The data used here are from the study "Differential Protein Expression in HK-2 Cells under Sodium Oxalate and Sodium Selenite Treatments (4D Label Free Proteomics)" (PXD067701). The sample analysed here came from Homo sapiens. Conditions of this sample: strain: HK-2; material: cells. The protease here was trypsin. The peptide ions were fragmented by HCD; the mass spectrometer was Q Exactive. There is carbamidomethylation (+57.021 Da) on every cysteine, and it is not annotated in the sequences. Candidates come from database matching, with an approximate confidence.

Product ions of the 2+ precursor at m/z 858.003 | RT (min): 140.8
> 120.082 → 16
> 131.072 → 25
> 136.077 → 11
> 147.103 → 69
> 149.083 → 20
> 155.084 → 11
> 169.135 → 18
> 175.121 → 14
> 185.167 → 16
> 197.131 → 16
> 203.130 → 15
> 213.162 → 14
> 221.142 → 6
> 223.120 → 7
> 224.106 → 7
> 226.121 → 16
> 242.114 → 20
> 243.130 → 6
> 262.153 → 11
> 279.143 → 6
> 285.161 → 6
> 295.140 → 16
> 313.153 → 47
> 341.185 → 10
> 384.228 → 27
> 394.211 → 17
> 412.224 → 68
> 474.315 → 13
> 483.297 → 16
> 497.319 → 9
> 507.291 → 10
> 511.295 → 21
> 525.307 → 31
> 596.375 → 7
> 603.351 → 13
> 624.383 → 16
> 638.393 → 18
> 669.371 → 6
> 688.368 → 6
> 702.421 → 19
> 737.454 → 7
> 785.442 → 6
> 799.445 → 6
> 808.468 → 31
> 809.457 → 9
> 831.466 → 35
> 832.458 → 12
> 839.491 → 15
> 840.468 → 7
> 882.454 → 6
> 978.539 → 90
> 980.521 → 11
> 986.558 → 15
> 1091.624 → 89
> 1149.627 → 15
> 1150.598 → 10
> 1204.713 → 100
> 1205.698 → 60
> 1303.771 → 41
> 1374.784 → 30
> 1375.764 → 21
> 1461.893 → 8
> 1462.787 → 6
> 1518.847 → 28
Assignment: VPGSAVLLFEVELVSR (prob. 99%)
Mods: none
Elemental formula: C79H131N19O23
Intensity explained: 64%
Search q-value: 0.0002
Taxon: Homo sapiens
Peak annotations:
1204.713 y10
978.539 y8
1091.624 y9
412.224 b5
313.153 int PGSA
1303.771 y11
831.466 y7
525.307 int PGSAVL
808.468 y15²⁺
1518.847 y14
384.228 a5
511.295 b6
242.114 int PGS
702.421 y6
169.135 a2
394.211 b5-H2O
483.297 a6
197.131 b2
120.082 immonium F
624.383 b7
185.167 int VL-CO
213.162 int VL
175.121 y1
474.315 y4
603.351 y5
155.084 int PG
262.153 y2
341.185 b4
224.106 int PGS-H2O
737.454 b8
799.445 y15-H2O²⁺